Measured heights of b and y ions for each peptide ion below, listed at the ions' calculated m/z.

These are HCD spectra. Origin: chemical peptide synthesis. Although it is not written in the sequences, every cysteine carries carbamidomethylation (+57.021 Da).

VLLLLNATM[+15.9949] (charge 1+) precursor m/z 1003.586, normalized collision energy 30
166.053	14	y1
213.160	42	b2
267.101	41	y2
326.244	100	b3
338.138	14	y3
439.328	53	b4
452.181	14	y4
552.412	9	b5
565.265	12	y5
666.455	5	b6
737.492	18	b7

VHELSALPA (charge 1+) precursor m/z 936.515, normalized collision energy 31
187.108	7	y2
237.135	38	b2
366.177	64	b3
479.261	31	b4
566.293	25	b5
637.330	100	b6
750.414	88	b7

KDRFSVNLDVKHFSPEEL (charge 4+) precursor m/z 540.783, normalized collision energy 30
132.102	100	y1
245.138	2	b6 3+
261.145	9	y2
367.203	6	b6 2+
400.230	1	b3
424.225	12	b7 2+
480.597	3	b12 3+
480.767	15	b8 2+
487.240	7	y4
529.619	6	b13 3+
538.280	43	b9 2+
543.285	8	y9 2+
547.299	11	b4
558.630	44	b14 3+
587.814	5	b10 2+
590.981	23	b15 3+
633.995	75	b16 3+
634.331	89	b5
657.340	12	y11 2+
677.009	74	b17 3+
678.009	9	y17 3+
714.362	3	y12 2+
720.391	2	b12 2+
733.399	6	b6
793.926	11	b13 2+
837.442	40	b14 2+
847.442	7	b7
950.489	12	b16 2+
1075.553	6	b9

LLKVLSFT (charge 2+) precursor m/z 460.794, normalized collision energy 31
120.066	100	y1
227.175	8	b2
267.134	19	y2
454.339	24	b4
567.423	12	b5
654.455	29	b6
694.413	52	y6
807.497	10	y7

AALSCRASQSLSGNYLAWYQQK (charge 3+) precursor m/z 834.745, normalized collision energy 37
143.081	30	b2
147.113	30	y1
256.166	18	b3
275.171	43	y2
343.198	10	b4
403.230	24	y3
473.232	7	b9 2+
516.748	10	b10 2+
566.293	100	y4
659.329	37	b6
730.366	19	b7
752.373	78	y5
783.870	14	b15 2+
817.398	28	b8
823.410	80	y6
936.494	42	y7
945.457	58	b9
1032.489	56	b10
1099.557	9	y8
1145.573	36	b11
1232.605	13	b12
1289.627	16	b13
1357.654	13	y11
1403.670	21	b14

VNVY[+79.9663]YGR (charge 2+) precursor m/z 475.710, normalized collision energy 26
175.119	3	y1
214.119	68	b2
232.140	8	y2
313.187	6	b3
369.155	19	y5 2+
395.204	37	y3
426.176	16	y6 2+
556.217	2	b4
638.233	84	y4
719.280	1	b5
737.302	100	y5
851.345	44	y6

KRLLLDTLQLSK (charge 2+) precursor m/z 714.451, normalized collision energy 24
147.113	25	y1
234.145	71	y2
285.203	11	b2
347.229	40	y3
475.287	18	y4
477.311	6	b8 2+
541.340	46	b9 2+
597.882	65	b10 2+
624.456	12	b5
641.398	91	b11 2+
650.403	68	y11 2+
689.419	89	y6
739.482	100	b6
804.446	14	y7
953.614	24	b8
1081.673	37	b9
1143.698	11	y10
1194.757	45	b10
1281.789	13	b11